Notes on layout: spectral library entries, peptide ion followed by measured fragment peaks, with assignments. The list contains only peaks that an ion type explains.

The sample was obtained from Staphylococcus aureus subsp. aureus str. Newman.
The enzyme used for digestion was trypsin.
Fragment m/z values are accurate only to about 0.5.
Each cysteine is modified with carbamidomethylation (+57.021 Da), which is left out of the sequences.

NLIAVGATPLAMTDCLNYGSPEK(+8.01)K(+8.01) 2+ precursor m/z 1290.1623
1839.93 | 100 [y16],
1840.96 | 75 [y16 M+1],
1084.72 | 40 [y20 2+],
1211.68 | 38 [y10],
1035.30 | 28 [y19 2+],
1629.89 | 27 [y14],
1558.74 | 27 [y13],
1941.12 | 25 [y17],
1559.88 | 19 [y13 M+1],
740.54 | 16 [b8],
1176.64 | 13 [y22 2+],
971.08 | 11 [y17 2+],
1630.95 | 11 [y14 M+1],
1326.69 | 9 [y11],
1427.66 | 9 [y12],
1120.33 | 9 [y21 2+],
920.54 | 9 [y8-H2O or y16 2+],
997.74 | 9 [y18-H2O 2+],
568.38 | 8 [b6],
1212.83 | 8 [y10 M+1],
723.48 | 8 [b8-NH3]
How sure: almost certain, 99%

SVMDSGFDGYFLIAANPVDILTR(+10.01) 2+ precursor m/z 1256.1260
1079.63 | 100 [y10],
1080.60 | 36 [y10 M+1],
1192.72 | 36 [y11],
1008.60 | 34 [y9],
823.62 | 30 [y7],
1452.88 | 22 [y13],
937.61 | 22 [y8],
1453.87 | 16 [y13 M+1],
1193.76 | 15 [y11 M+1],
1305.85 | 15 [y12],
1432.75 | 11 [b13],
1415.69 | 11 [b13-NH3],
1306.84 | 11 [y12 M+1],
1787.98 | 10 [y16],
1188.45 | 10 [b11-H2O],
1433.70 | 9 [b13 M+1],
938.61 | 9 [y8 M+1],
1009.66 | 8 [y9 M+1],
1041.37 | 8 [b10-H2O],
824.54 | 7 [y7 M+1],
1189.55 | 7 [b11-H2O M+1],
1673.05 | 7 [y15],
1673.95 | 7 [y15 M+1],
1485.64 | 7 [b14-H2O],
1556.68 | 6 [b15-H2O],
512.43 | 6 [y4]
How sure: almost certain, 99%